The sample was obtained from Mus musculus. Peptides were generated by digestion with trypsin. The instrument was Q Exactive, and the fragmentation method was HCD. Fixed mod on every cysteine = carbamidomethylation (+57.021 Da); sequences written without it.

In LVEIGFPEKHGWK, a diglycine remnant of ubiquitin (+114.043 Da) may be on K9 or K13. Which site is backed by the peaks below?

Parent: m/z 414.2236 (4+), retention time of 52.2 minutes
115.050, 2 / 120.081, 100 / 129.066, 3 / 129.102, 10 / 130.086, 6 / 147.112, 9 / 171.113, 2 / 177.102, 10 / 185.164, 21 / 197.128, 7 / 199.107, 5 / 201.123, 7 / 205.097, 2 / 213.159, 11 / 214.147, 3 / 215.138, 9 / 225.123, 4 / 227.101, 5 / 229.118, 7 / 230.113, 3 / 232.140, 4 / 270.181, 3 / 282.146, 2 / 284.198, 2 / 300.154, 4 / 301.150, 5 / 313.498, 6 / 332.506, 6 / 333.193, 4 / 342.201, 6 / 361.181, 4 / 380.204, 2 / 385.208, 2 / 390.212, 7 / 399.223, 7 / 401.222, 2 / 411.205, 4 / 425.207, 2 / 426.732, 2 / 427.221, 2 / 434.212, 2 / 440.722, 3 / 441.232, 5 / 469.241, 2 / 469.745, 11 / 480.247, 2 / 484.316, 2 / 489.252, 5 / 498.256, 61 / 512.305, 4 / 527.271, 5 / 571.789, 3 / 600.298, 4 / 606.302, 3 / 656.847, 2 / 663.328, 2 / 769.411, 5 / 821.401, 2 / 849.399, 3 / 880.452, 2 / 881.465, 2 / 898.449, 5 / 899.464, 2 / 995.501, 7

The location is K9: LVEIGFPEK[GG]HGWK. It is K9, and not K13, that fits y1 at 147.112, y3 at 390.212 and b11 3+ at 441.232.

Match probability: 99%
Ions assigned:
imm(F) 120.08
y1-H2O 129.10
y1-NH3 130.09
y1 147.11
int. IG 171.11
int. GF-CO 177.10
a2 185.16
int. PE-CO 199.11
int. VE-CO 201.12
int. GF 205.10
b2 213.16
int. PE 227.10
int. VE 229.12
y6 3+ 300.15
y7 3+ 332.51
y2 333.19
b3 342.20
int. K[GG]H 380.20
y5 2+ 385.21
y3 390.21
int. VEIG 399.22
y6-H2O 2+ 440.72
b11 3+ 441.23
int. PEK[GG] 469.24
y7-H2O 2+ 489.25
y7 2+ 498.26
b5 512.31
y4 527.27
y8 2+ 571.79
y9 2+ 600.30
int. PEK[GG]H 606.30
y10 2+ 656.85
y5 769.41
int. PEK[GG]HGW 849.40
y6 898.45
y7 995.50